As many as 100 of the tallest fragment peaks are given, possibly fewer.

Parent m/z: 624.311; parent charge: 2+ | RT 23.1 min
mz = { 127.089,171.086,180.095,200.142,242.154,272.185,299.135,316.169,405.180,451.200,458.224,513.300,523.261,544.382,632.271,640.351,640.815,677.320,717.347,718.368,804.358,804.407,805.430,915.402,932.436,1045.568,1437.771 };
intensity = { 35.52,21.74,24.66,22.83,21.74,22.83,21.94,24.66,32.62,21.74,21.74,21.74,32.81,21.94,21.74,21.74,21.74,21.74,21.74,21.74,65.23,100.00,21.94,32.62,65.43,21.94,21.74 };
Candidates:
  AMLQSADEQVR, 0.90
Modifications: none; Chemical formula: C50H86N16O19S; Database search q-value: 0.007; Neutral mass: 1246.607 Da
Explained peaks: 804.407 is y(7) | 932.436 is y(8) | 1045.568 is y(9) | 523.261 is y(9)(2+) | 316.169 is b(3) | 717.347 is b(7) | 513.300 is y(4)-H2O | 915.402 is y(8)-NH3 | 458.224 is y(8)-NH3(2+)

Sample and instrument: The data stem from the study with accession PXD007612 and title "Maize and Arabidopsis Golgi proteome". Organisms in this study: Arabidopsis thaliana and Zea mays. The protease used was trypsin. Acquisition was done on TripleTOF 5600.